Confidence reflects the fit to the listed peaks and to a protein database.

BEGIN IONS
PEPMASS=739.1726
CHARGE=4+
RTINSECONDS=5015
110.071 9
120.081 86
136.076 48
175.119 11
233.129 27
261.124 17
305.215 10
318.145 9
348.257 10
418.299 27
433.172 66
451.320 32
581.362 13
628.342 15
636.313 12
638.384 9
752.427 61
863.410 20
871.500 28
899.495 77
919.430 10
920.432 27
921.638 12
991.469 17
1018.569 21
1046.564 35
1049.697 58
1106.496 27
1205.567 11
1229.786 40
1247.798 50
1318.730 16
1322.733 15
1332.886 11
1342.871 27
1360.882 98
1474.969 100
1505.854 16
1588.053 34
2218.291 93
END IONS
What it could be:
1. (tmtpro)-K(tmtpro)IAQPTLLLYVDAGPETMTQR (90%)
Monoisotopic mass: 2952.6604 Da; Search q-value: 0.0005
Assigned peaks: {"y1": 175.119, "y5": 636.313, "y8": 919.430, "b3": 921.638, "b4": 1049.697, "b6": 1247.798, "b7": 1360.882, "b6-H2O": 1229.786, "b7-H2O": 1342.871, "a7": 1332.886, "immonium Y": 136.076, "cleaved tag": 305.215}

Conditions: Source species: Rattus norvegicus. Experimental condition: material: hippocampus; time: young adult (8 weeks old at start); tmt mix: ethanol gavage and water gavage rats; fraction: 16. The sample was digested using trypsin. The peptides were measured on Q Exactive HF.